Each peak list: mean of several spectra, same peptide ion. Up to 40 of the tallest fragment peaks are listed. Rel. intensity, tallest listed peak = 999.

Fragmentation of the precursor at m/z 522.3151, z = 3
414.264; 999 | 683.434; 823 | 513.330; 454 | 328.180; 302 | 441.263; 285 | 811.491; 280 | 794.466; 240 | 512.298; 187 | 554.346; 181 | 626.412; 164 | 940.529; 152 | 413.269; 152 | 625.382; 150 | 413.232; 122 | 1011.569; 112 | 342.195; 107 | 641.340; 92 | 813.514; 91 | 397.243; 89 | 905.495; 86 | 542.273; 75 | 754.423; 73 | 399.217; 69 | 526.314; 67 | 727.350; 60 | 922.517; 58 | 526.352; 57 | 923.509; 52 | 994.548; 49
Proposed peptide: IVDILAEQGIVPGIK
Confidence: confident, 99%
Modifications: none; Chemical formula: C72H125N17O21; Intensity explained: 86%; Cleavages seen: 9 of 14
Marked peaks: 328.180 [b3] | 342.195 [int DIL] | 413.232 [int DILA] | 413.269 [a4] | 414.264 [y4] | 441.263 [b4] | 513.330 [y5] | 526.352 [a5] | 554.346 [b5] | 625.382 [b6] | 626.412 [y6] | 683.434 [y7] | 754.423 [b7] | 794.466 [y8-NH3] | 811.491 [y8] | 922.517 [y9-H2O] | 923.509 [y9-NH3] | 940.529 [y9] | 994.548 [y10-NH3] | 1011.569 [y10]

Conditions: The sample under study is from Zea mays. Which fragmentation method? CID.